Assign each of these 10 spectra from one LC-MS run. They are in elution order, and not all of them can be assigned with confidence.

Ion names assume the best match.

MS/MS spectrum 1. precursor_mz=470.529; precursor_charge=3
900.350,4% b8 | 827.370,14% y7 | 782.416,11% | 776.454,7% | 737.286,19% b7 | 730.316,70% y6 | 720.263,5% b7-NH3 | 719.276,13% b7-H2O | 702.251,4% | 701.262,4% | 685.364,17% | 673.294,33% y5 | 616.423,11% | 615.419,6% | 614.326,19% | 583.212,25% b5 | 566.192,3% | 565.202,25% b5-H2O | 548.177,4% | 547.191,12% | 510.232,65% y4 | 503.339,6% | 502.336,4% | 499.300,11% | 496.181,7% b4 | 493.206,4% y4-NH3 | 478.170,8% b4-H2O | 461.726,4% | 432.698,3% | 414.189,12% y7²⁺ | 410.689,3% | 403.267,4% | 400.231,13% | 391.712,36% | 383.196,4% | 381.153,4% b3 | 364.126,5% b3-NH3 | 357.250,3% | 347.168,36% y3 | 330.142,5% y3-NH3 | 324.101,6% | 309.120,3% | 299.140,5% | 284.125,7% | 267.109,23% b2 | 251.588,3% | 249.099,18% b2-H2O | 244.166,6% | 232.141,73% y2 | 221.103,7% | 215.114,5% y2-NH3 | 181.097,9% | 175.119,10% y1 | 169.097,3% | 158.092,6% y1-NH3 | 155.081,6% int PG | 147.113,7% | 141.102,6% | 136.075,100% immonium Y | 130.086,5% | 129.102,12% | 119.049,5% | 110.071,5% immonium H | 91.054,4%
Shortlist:
- EHNN[+0.9840]SPGYYDGR	tentative, 60%
- EHN[+0.9840]NSPGYYDGR	tentative, 40%
The fragments leave the site open.

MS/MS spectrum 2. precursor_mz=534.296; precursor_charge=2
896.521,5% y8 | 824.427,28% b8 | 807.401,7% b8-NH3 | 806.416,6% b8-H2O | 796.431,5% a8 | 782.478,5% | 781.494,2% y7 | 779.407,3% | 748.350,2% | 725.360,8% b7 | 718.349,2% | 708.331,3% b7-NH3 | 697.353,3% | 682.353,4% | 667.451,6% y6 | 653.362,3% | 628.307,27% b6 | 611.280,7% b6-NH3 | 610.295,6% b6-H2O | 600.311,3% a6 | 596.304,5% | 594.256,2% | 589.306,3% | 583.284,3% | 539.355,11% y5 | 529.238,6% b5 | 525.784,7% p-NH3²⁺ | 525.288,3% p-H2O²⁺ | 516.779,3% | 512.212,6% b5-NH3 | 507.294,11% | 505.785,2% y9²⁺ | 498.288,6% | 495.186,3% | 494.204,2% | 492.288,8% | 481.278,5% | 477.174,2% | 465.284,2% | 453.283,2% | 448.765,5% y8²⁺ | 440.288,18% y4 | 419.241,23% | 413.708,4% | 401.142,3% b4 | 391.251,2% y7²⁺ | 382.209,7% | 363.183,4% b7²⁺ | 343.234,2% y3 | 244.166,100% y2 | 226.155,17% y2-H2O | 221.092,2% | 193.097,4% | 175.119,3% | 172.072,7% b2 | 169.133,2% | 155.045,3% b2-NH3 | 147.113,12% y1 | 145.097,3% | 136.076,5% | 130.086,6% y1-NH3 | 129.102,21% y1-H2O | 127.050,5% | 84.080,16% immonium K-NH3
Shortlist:
- GNN[+0.9840]NKVPVPK	leaning, 80%
- GNNN[+0.9840]KVPVPK	doubtful, 15%
The fragments leave the site open.

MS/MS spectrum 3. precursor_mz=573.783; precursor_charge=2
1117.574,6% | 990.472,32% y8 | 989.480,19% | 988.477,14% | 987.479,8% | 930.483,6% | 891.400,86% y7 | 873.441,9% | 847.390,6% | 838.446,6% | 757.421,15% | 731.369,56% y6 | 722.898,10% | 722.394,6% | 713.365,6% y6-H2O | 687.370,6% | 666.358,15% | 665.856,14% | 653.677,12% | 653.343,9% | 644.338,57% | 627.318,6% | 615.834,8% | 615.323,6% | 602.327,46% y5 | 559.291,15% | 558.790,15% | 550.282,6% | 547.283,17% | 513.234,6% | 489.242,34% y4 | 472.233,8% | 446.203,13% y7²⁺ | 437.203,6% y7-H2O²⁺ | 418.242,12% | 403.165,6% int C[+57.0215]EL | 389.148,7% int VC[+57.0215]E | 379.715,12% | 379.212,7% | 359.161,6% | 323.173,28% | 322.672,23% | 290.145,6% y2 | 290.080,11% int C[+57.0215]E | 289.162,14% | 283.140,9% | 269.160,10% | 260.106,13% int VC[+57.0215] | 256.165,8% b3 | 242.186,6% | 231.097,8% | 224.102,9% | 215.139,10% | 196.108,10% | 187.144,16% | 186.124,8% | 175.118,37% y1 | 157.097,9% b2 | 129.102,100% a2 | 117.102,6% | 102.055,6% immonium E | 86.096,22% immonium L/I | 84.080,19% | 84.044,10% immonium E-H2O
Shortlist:
- GVVC[+57.0215]ELAQN[+0.9840]R	leaning, 75%
- GVVC[+57.0215]ELAQ[+0.9840]NR	doubtful, 25%
The fragments leave the site open.

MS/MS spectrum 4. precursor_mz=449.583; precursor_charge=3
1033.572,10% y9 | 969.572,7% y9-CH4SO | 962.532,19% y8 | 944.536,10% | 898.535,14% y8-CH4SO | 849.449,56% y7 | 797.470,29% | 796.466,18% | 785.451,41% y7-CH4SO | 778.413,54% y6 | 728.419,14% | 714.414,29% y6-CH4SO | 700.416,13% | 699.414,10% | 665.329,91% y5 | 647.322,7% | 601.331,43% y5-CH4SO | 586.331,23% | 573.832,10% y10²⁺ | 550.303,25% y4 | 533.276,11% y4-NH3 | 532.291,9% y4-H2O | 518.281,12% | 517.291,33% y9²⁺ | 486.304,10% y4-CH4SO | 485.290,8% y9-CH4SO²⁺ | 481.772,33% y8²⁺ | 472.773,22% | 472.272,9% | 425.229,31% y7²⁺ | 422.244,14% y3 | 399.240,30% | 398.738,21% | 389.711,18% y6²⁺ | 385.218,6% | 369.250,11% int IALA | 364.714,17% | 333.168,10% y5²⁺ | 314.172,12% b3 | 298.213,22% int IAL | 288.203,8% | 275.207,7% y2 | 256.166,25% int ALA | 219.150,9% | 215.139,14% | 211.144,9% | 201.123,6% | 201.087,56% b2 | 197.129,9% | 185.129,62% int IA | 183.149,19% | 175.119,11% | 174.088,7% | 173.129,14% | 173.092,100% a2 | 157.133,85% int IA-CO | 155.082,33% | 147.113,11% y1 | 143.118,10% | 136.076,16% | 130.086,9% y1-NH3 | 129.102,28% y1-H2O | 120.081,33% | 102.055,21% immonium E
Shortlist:
- AEIALALN[+0.9840]QM[+15.9949]KK	confident, 99%
Calculated mass: 1345.7275 Da

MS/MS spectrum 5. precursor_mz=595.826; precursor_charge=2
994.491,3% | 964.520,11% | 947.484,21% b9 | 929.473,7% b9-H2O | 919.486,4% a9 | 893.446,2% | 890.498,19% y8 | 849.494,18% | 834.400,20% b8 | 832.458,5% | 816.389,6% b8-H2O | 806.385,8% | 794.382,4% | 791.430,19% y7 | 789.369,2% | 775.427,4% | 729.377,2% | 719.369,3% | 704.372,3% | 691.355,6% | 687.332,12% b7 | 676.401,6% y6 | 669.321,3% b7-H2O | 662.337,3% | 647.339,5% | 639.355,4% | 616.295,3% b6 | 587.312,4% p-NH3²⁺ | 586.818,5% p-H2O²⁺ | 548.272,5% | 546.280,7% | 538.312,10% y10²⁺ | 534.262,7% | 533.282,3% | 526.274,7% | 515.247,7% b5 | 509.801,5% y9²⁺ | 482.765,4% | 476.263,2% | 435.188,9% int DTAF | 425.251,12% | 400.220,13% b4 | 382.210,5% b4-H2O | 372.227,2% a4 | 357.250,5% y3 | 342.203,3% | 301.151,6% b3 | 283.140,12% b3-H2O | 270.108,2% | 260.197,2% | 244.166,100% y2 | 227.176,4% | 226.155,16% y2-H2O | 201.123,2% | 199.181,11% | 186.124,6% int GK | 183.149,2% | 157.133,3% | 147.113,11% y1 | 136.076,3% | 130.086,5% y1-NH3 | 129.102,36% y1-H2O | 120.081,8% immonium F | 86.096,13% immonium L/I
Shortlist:
- N[+0.9840]GKVDTAFIPK	confident, 99%
Calculated mass: 1189.6343 Da

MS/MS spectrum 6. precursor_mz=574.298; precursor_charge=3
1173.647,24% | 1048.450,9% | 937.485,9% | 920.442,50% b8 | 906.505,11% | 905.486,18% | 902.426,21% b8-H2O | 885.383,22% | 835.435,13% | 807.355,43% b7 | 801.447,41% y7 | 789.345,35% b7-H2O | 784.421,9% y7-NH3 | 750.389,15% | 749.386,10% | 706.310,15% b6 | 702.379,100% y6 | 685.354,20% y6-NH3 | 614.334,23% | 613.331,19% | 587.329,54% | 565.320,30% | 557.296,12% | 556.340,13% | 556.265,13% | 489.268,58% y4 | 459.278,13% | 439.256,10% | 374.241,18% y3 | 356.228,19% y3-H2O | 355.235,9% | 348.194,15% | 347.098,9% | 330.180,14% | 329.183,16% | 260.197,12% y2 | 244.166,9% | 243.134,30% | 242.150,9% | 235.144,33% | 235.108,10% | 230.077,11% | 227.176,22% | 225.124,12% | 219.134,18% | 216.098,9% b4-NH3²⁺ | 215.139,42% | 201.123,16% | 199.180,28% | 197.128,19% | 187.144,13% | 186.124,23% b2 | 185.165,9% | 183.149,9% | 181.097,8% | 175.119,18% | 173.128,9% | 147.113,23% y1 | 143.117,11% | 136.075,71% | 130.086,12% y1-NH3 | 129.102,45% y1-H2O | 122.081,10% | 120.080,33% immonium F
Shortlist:
- GKFDEETLVNVN[+0.9840]NIK	fairly confident, 95%
Calculated mass: 1719.8679 Da

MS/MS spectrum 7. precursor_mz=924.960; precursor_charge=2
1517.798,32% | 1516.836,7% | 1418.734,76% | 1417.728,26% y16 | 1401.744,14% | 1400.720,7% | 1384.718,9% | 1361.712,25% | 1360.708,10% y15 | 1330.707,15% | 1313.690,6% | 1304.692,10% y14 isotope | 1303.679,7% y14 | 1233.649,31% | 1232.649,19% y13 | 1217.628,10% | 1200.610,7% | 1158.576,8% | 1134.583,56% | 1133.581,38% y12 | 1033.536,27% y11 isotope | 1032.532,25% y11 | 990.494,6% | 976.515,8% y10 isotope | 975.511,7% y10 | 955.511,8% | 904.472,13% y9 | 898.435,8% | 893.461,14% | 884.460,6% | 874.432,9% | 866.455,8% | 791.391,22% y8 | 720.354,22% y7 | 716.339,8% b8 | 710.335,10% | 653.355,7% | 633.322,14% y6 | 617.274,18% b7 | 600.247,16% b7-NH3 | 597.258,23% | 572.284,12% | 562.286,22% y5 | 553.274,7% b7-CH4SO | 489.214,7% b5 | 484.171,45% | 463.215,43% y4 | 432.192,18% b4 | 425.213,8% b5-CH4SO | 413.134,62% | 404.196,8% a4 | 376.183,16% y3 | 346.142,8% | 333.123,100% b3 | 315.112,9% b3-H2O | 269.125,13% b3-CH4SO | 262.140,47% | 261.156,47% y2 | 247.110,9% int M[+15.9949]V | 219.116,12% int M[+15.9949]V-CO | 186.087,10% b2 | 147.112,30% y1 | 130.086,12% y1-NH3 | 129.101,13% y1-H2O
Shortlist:
- NAM[+15.9949]VGGAVTGALASAVSN[+0.9840]NK	fairly confident, 85%
- NAM[+15.9949]VGGAVTGALASAVSNN[+0.9840]K	doubtful, 10%
The fragments leave the site open.
Calculated mass: 1847.9047 Da

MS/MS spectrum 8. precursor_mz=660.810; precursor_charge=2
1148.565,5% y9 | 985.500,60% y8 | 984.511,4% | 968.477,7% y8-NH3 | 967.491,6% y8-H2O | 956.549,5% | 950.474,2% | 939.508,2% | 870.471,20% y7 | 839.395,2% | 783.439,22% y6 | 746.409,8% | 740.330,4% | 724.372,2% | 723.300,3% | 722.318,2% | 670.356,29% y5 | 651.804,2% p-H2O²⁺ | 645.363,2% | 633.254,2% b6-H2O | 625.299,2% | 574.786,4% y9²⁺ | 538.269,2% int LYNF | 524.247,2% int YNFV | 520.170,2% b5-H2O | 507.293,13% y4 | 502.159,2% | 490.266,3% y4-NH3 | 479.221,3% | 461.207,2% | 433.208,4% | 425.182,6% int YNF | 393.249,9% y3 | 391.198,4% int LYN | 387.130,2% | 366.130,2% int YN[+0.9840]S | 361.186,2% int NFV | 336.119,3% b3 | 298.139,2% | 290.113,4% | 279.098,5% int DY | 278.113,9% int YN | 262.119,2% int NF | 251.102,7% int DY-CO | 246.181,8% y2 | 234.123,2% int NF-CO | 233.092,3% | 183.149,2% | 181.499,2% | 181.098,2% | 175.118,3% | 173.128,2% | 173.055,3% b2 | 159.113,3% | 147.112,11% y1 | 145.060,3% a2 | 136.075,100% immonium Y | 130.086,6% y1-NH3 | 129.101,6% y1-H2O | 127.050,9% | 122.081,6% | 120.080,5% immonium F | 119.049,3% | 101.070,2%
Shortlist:
- GDYN[+0.9840]SLYNFVK	confident, 99%
Calculated mass: 1319.6034 Da

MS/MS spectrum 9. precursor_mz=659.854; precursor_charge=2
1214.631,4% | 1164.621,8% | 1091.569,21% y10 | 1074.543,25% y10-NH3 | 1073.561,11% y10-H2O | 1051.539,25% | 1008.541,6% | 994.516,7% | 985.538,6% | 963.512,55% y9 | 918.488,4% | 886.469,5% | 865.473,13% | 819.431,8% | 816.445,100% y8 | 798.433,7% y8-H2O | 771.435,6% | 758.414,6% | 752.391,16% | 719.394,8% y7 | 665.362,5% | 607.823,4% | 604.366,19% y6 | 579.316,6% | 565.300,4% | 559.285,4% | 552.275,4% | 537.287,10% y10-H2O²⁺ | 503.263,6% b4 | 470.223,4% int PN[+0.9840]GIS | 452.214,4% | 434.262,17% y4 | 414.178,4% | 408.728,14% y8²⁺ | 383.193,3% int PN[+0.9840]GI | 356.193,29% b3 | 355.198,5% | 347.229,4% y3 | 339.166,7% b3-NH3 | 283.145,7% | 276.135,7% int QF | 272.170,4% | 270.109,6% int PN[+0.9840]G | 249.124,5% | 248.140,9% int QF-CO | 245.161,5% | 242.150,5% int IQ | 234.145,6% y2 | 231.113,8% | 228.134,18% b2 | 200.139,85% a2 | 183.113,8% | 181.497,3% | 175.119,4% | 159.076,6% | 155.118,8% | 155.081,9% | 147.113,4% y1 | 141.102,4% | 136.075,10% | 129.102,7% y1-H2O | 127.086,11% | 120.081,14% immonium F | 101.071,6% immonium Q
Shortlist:
- NIQFPN[+0.9840]GISLSK	confident, 99%
Calculated mass: 1317.6929 Da

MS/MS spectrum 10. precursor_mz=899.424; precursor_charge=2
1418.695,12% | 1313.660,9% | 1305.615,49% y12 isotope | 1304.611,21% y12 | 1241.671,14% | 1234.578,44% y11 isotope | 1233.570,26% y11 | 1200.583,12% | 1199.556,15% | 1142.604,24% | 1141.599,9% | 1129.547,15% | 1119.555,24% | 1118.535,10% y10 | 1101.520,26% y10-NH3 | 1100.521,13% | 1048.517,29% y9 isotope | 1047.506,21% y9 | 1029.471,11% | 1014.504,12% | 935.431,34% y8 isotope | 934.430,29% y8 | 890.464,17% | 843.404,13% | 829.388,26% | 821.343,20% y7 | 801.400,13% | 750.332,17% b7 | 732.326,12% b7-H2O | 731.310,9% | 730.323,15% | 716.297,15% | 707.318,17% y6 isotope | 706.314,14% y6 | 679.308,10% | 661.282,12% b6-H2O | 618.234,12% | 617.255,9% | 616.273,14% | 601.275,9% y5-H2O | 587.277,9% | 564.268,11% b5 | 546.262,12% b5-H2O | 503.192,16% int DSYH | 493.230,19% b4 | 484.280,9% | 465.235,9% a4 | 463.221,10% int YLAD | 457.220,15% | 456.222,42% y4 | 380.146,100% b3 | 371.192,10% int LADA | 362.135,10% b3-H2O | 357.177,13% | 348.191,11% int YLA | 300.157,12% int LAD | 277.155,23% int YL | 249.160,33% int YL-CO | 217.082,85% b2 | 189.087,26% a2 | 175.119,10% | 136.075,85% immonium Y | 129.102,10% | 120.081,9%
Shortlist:
- SEYLADAIIDSYHNVS at M+1	confident, 99%
Calculated mass: 1795.8265 Da

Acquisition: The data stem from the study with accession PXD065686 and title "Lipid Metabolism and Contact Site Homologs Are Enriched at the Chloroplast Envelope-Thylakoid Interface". Species: Lathyrus oleraceus. The study asks how lipids move from the chloroplast envelope to the thylakoid membrane, testing for direct membrane contacts. Pea chloroplast membranes were split into inner envelope and thylakoid fractions and then separated on continuous sucrose gradients. Serial gradient fractions were profiled by proteomics to find proteins enriched in an intermediate-density membrane population. Pea chloroplasts were lysed, and membranes were separated on discontinuous then continuous sucrose gradients. Fractions were TCA-precipitated, gel-loaded and digested in-gel with trypsin. Peptides were run by nano-LC-MS/MS on a CSH C18 column with an Orbitrap Eclipse and searched with Mascot. Conditions of this sample: material: chloroplast membrane fraction; extract: sucrose gradient membrane fraction, in-gel tryptic digest. Proteins were cut into peptides with trypsin. Measurements were performed with Orbitrap Eclipse as the instrument.